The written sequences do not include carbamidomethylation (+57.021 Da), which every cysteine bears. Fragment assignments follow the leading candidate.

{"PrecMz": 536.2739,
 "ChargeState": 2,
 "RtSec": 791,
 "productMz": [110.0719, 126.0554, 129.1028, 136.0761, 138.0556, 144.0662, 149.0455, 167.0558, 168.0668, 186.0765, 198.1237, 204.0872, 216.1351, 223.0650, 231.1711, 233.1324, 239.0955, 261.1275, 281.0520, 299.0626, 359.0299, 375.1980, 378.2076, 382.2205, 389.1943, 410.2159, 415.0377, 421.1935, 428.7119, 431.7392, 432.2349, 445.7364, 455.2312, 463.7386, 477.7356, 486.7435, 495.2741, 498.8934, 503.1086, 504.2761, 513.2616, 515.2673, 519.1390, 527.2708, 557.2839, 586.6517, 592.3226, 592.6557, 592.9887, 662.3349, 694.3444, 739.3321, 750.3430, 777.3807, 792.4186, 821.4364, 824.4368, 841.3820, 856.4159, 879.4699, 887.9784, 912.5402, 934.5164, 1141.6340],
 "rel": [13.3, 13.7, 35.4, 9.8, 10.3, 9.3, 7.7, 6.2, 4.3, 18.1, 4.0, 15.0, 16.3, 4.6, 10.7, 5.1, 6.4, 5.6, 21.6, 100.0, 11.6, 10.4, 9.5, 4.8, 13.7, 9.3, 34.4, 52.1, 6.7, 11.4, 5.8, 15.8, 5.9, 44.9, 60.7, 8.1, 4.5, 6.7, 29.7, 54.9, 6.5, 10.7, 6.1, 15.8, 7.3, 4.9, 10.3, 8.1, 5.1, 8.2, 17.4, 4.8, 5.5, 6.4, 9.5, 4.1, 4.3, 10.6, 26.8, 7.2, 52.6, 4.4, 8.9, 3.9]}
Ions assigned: 231.1711: y2 +IV, 378.2076: y3 +M[Oxidation], 515.2673: y4 +H, 662.3349: y5 +F, 856.4159: y7 +GH, 428.7119: y7 2+, 216.1351: b2 +SK, 410.2159: b4 +GH, 557.2839: b5 +F, 694.3444: b6 +H, 841.3820: b7 +M[Oxidation], 421.1935: b7 2+, 477.7356: b8 2+ +I, 792.4186: y7-CH4SO, 198.1237: b2-H2O, 777.3807: b7-CH4SO, 382.2205: a4, 504.2761: prec-CH4SO 2+, 527.2708: prec-H2O 2+, 110.0719: imm H
Sequences that fit:
#1 SKGHFHM[Oxidation]IV, probability 0.99
Chemical formula: C48H74N14O12S
Precursor mass error: +0.1 ppm
Explained intensity: 37%
Bond coverage: 6 of 8
Specificity: one end was not made by the enzyme
Residues the ladder does not order: S1-K2, G3-H4

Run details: Organism(s): Homo sapiens. Sample details: material: sperm; extract: acid-extracted protamines, gel bands of protamine 1 and 2. The proteins were cleaved with trypsin. Mass spectrometer: Orbitrap Fusion Lumos.